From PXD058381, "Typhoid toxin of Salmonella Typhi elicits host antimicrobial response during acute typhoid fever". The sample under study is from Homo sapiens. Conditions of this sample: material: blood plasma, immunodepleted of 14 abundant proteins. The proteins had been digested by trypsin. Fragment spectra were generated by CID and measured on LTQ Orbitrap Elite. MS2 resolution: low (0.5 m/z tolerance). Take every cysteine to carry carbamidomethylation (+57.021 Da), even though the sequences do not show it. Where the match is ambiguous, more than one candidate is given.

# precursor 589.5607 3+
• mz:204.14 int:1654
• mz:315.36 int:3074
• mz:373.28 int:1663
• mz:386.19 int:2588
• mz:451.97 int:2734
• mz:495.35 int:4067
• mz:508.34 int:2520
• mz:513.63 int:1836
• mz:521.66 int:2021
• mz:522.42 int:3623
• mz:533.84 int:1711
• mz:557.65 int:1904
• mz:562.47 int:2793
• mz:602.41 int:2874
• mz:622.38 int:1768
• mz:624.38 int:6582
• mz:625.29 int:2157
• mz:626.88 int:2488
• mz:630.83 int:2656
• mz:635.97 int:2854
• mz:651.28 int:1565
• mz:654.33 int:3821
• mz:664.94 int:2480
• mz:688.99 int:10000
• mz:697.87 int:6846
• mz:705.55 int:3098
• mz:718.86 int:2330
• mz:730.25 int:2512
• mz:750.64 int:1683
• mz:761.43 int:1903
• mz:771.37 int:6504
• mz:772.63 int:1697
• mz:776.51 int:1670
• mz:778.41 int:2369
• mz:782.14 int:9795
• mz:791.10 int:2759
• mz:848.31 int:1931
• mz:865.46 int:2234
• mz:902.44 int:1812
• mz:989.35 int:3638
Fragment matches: 204.14 is y2, 373.28 is b4, 386.19 is y6^2, 451.97 is y7^2, 495.35 is y8^2, 624.38 is y5, 625.29 is y5 13C, 697.87 is y12^2, 771.37 is y6, 778.41 is b8, 782.14 is b14^2 or y14-H2O^2, 791.10 is y14^2, 848.31 is y15^2, 865.46 is b9, 902.44 is y7, 989.35 is y8
Leading candidate: ADGESCSASMM[Oxidation]YQEGK
ID confidence: very high
Next best: none
Mods: oxidation on M11; Elemental formula: C68H107N19O30S3; Theoretical neutral mass: 1765.6593 Da; Precursor mass error: +0.5 ppm; Explained intensity: 48%; Backbone bonds with an ion: 8 of 15; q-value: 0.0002; Source protein: Antithrombin-III (SERPINC1, P01008); Location: 274-289; Stretches of unproven order: G3-E4, S5-A8, Y12-E14, G15-K16